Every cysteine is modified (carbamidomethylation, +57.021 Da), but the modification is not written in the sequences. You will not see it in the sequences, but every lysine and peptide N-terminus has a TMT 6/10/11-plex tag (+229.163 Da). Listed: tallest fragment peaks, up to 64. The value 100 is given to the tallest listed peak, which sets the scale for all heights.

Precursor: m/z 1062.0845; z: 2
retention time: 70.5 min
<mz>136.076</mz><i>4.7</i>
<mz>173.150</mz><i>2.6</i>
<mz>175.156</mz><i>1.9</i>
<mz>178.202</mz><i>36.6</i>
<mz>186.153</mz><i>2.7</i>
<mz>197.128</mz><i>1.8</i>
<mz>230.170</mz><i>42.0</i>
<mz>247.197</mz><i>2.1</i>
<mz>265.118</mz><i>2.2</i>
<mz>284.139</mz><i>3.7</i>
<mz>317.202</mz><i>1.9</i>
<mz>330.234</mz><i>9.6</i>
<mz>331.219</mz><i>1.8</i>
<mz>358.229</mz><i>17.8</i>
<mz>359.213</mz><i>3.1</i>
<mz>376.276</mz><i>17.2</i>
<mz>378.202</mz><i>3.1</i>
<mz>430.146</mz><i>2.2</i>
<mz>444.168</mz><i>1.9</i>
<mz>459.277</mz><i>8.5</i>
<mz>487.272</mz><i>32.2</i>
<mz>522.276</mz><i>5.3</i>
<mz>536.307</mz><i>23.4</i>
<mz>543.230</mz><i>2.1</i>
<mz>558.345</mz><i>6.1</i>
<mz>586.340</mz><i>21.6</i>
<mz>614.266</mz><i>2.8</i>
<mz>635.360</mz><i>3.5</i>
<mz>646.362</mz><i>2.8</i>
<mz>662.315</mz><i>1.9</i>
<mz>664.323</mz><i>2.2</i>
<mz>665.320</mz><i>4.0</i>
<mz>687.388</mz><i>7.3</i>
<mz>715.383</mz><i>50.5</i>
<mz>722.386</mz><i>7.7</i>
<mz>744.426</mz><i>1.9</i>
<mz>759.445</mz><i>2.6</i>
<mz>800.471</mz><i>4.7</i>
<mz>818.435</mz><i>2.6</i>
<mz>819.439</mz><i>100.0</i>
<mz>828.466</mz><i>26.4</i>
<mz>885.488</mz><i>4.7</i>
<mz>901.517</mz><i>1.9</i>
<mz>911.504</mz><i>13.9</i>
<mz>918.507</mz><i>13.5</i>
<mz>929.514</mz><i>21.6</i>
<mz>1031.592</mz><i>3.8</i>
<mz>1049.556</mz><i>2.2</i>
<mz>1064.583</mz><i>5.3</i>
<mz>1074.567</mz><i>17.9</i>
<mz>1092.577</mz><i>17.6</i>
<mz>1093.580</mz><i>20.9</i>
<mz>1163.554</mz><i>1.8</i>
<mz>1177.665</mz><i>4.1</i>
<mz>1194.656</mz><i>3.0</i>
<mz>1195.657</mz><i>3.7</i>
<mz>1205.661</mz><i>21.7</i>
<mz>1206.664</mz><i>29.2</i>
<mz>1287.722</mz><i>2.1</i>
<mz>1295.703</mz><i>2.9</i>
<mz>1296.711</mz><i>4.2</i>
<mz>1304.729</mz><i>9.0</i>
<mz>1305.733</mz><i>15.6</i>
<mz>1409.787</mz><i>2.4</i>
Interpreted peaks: imm Y 136.076, int. VP 197.128, tag ion 230.170, int. TY 265.118, int. PW 284.139, a1 330.234, b1 358.229, y1 376.276, int. ITY 378.202, int. PWC 444.168, a2 459.277, b2 487.272, y2 536.307, a3 558.345, b3 586.340, a4 687.388, b4 715.383, y3 722.386, a5 800.471, y4 819.439, b5 828.466, a6 901.517, b6-H2O 911.504, y5 918.507, b6 929.514, y6 1031.592, a7 1064.583, b7-H2O 1074.567, b7 1092.577, b7 iso1 1093.580, a8 1177.665, y7 1194.656, y7 iso1 1195.657, b8 1205.661, b8 iso1 1206.664, y8 1295.703, y8 iso1 1296.711, b9 1304.729
Best candidate: QEVEITYLVPWCK
Estimated confidence: high, 99%
Molecular formula: C93[13C]8H157N19[15N]2O26S
Matched intensity: 84%
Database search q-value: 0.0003
Precursor neutral mass: 2122.154 Da
Stretches of unproven order: none

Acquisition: Species of origin: Mus musculus. The sample: run type: fraction series; material: liver; genotype: Hlcs floxed; time: 24 h fasted; tmt mix: eGFP-injected control and iCre-injected Hlcs liver knockout; fraction: 9. Digestion protease: trypsin. Acquisition details: instrument Orbitrap Fusion Lumos, fragmentation HCD.